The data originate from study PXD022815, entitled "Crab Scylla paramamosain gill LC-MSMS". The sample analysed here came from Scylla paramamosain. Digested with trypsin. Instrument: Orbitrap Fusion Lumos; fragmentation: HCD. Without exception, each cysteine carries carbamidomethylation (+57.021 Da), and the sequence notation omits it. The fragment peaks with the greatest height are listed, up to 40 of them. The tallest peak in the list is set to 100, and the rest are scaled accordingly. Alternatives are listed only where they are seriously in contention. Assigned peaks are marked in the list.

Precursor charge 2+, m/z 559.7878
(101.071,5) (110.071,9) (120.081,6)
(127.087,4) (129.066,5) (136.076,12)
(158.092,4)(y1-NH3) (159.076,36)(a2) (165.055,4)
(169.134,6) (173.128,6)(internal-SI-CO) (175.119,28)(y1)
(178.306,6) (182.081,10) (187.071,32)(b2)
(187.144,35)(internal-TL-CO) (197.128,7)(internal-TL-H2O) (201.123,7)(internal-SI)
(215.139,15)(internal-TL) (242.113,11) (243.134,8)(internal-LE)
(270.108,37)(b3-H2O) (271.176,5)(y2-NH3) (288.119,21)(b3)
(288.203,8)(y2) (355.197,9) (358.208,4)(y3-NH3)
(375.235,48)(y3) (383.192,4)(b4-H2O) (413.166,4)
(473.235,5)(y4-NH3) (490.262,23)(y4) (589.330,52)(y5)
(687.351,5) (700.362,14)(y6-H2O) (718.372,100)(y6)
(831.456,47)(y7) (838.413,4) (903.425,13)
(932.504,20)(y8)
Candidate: DATLEVDSIR
Probability correct: 99%
Other contenders: none found
Modifications: none
Chemical formula: C46H79N13O19
From protein: Basement membrane-specific heparan sulfate proteoglycan core protein-like (O3P69_003489, A0AAW0UHW4)
Location: 133-142
Neutral mass: 1117.561 Da
Residues whose order the peaks leave open: D1-A2